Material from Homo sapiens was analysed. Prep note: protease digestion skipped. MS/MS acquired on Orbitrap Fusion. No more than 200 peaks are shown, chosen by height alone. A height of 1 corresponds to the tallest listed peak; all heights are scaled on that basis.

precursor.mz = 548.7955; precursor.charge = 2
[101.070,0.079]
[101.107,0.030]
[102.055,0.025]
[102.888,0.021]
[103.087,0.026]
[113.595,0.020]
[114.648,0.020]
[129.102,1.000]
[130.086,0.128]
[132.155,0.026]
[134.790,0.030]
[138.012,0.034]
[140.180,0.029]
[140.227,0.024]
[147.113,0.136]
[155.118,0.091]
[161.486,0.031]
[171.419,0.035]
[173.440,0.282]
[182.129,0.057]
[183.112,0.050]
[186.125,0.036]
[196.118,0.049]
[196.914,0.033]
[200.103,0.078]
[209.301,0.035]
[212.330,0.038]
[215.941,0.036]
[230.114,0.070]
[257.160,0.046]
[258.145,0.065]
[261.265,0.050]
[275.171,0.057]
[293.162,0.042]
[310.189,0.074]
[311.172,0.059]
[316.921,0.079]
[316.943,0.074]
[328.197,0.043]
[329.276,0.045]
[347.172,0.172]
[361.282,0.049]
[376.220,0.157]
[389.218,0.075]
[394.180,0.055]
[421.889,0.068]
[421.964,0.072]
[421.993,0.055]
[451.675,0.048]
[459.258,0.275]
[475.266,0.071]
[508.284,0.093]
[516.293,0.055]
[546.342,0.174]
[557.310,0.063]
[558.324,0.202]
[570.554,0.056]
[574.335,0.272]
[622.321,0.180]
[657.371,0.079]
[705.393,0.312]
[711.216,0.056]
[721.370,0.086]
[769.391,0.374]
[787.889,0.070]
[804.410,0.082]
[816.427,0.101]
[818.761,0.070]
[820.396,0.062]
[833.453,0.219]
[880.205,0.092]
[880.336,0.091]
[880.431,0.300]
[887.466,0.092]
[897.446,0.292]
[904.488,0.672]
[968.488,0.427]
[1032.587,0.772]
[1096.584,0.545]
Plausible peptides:
1. KAQFVM(+15.99)TQK (prob. 99%)
PTMs: oxidation on M6 | Molecular formula: C48H81N13O14S | Monoisotopic mass: 1095.5747 Da | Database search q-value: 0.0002 | Protein match: Telomere length regulation protein TEL2 homolog (TELO2, Q9Y4R8) | Protein positions: 294-302 | Neutral mass: 1095.576 Da
Peak labels:
- 147.113: y1
- 275.171: y2
- 376.220: y3
- 622.321: y5
- 769.391: y6
- 897.446: y7
- 968.488: y8
- 328.197: b3
- 475.266: b4
- 574.335: b5
- 721.370: b6
- 129.102: y1-H2O
- 130.086: y1-NH3
- 257.160: y2-H2O
- 258.145: y2-NH3
- 459.258: y4-CH4SO
- 558.324: y5-CH4SO
- 705.393: y6-CH4SO
- 833.453: y7-CH4SO
- 880.431: y7-NH3
- 904.488: y8-CH4SO
- 182.129: b2-H2O
- 183.112: b2-NH3
- 310.189: b3-H2O
- 311.172: b3-NH3
- 557.310: b5-NH3
- 657.371: b6-CH4SO
- 804.410: b7-H2O
- 101.107: a1
- 546.342: a5
- 1096.584: precursor
- 347.172: int(AQF)
- 394.180: int(FVM(+15.99))
- 101.070: immonium Q